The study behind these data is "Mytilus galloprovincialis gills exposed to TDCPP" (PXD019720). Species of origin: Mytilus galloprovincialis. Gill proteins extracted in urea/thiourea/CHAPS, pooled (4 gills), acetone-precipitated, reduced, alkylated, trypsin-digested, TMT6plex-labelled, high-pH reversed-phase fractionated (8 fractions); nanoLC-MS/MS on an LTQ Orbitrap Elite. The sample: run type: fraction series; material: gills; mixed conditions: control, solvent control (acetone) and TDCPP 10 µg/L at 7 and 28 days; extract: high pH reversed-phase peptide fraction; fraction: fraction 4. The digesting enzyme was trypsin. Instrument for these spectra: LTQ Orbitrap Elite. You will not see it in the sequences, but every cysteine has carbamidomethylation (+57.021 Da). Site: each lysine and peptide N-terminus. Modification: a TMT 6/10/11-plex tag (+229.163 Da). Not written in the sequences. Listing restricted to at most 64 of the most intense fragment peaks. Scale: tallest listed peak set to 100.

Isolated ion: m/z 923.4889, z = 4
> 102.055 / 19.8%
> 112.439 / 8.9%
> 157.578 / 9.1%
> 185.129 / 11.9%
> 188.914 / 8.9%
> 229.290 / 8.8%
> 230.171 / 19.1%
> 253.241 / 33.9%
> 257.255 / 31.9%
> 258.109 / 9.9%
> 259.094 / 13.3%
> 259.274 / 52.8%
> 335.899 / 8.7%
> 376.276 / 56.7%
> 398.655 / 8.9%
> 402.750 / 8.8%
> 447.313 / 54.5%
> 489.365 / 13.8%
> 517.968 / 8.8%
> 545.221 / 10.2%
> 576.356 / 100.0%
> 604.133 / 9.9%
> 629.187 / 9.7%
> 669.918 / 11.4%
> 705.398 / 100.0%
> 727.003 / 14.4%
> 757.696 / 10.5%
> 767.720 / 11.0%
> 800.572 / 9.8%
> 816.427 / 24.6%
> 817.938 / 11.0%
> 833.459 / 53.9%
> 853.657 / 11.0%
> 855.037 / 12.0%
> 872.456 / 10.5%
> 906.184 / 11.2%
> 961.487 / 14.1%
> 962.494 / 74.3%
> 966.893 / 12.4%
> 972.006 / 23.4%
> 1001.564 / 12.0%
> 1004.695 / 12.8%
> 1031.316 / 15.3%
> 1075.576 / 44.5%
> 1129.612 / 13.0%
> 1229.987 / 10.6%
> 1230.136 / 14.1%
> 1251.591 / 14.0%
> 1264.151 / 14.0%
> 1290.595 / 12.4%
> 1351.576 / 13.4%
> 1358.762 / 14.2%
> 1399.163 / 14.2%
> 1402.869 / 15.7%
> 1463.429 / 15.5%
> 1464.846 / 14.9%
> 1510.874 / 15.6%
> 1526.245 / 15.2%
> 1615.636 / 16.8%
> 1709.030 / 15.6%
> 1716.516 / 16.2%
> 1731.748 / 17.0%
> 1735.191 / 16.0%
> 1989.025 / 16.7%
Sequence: RLEMEKEELQAALEEAESALEQEEAK
Confidence: very likely, 90%
Elemental formula: C149[13C]12H267N36[15N]3O56S
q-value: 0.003
Precursor neutral mass: 3689.926 Da
Residues the ladder does not order: R1-E15, A16-A19
Peak identities: E immonium 102.055 | internal-AL 185.129 | intact tag 230.171 | internal-EQ 258.109 | internal-EE 259.094 | y1+ 376.276 | y2+ 447.313 | y3+ 576.356 | y4+ 705.398 | y5-NH3+ 816.427 | y5+ 833.459 | y6+ 962.494 | y7+ 1075.576 | b15++ 1129.612 | b18-H2O++ 1264.151